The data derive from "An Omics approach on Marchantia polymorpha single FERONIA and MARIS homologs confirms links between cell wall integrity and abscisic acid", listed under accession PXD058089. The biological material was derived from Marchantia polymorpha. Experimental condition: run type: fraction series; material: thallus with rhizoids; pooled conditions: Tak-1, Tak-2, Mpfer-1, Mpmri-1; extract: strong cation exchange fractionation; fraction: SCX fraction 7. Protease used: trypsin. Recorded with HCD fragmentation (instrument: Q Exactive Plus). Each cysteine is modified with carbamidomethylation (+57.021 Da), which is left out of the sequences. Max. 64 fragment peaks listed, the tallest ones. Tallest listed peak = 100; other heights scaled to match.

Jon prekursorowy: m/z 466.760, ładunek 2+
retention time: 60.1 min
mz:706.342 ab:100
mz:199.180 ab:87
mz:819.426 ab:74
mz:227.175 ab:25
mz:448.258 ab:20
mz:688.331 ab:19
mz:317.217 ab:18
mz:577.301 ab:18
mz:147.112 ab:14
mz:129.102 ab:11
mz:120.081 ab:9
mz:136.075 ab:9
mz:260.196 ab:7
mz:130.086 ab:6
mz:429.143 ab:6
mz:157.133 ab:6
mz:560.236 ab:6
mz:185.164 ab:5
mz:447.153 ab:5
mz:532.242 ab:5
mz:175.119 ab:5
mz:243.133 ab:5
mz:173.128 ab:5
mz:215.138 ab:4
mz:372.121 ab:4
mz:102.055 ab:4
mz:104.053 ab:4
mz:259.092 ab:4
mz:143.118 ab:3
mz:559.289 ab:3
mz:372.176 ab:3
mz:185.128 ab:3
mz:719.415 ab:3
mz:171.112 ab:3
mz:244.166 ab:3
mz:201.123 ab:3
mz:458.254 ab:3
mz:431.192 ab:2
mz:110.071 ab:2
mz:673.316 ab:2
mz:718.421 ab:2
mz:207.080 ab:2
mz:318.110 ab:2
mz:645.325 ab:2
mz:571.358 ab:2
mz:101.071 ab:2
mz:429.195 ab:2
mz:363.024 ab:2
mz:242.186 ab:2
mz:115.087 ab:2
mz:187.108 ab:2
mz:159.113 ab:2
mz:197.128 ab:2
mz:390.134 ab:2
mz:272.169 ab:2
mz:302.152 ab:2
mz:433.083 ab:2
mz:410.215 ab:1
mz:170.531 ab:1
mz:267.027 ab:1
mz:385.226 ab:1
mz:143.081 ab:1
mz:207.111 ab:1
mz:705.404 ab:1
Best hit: ILEEMGLK (99%)
Monoisotopic mass: 931.5049 Da | Bonds covered: 7 of 7 | Source protein: glutamate--tRNA ligase (AXG93_3217s1490, A0A176VXX8) | Neutral mass: 931.505 Da
Explained peaks:
mz:706.342 ab:100 <y6>
mz:199.180 ab:87 <a2>
mz:819.426 ab:74 <y7>
mz:227.175 ab:25 <b2>
mz:448.258 ab:20 <y4>
mz:688.331 ab:19 <y6-H2O>
mz:317.217 ab:18 <y3>
mz:577.301 ab:18 <y5>
mz:147.112 ab:14 <y1>
mz:129.102 ab:11 <y1-H2O>
mz:120.081 ab:9 <?>
mz:136.075 ab:9 <?>
mz:260.196 ab:7 <y2>
mz:130.086 ab:6 <y1-NH3>
mz:429.143 ab:6 <?>
mz:157.133 ab:6 <?>
mz:560.236 ab:6 <?>
mz:185.164 ab:5 <?>
mz:447.153 ab:5 <internal-EEMG>
mz:532.242 ab:5 <?>
mz:175.119 ab:5 <?>
mz:243.133 ab:5 <internal-LE>
mz:173.128 ab:5 <?>
mz:215.138 ab:4 <internal-LE-CO>
mz:372.121 ab:4 <internal-EEM-H2O>
mz:102.055 ab:4 <imm(E)>
mz:104.053 ab:4 <imm(M)>
mz:259.092 ab:4 <internal-EE>
mz:143.118 ab:3 <internal-GL-CO>
mz:559.289 ab:3 <y5-H2O>
mz:372.176 ab:3 <internal-LEE>
mz:185.128 ab:3 <?>
mz:719.415 ab:3 <?>
mz:171.112 ab:3 <internal-GL>
mz:244.166 ab:3 <?>
mz:201.123 ab:3 <?>
mz:458.254 ab:3 <?>
mz:431.192 ab:2 <internal-EMGL>
mz:110.071 ab:2 <?>
mz:673.316 ab:2 <b6>
mz:718.421 ab:2 <?>
mz:207.080 ab:2 <?>
mz:318.110 ab:2 <internal-EMG>
mz:645.325 ab:2 <a6>
mz:571.358 ab:2 <?>
mz:101.071 ab:2 <?>
mz:429.195 ab:2 <?>
mz:363.024 ab:2 <?>
mz:242.186 ab:2 <y2-H2O>
mz:115.087 ab:2 <?>
mz:187.108 ab:2 <?>
mz:159.113 ab:2 <?>
mz:197.128 ab:2 <?>
mz:390.134 ab:2 <internal-EEM>
mz:272.169 ab:2 <?>
mz:302.152 ab:2 <internal-MGL>
mz:433.083 ab:2 <?>
mz:410.215 ab:1 <y7 2+>
mz:170.531 ab:1 <?>
mz:267.027 ab:1 <?>
mz:385.226 ab:1 <?>
mz:143.081 ab:1 <?>
mz:207.111 ab:1 <?>
mz:705.404 ab:1 <?>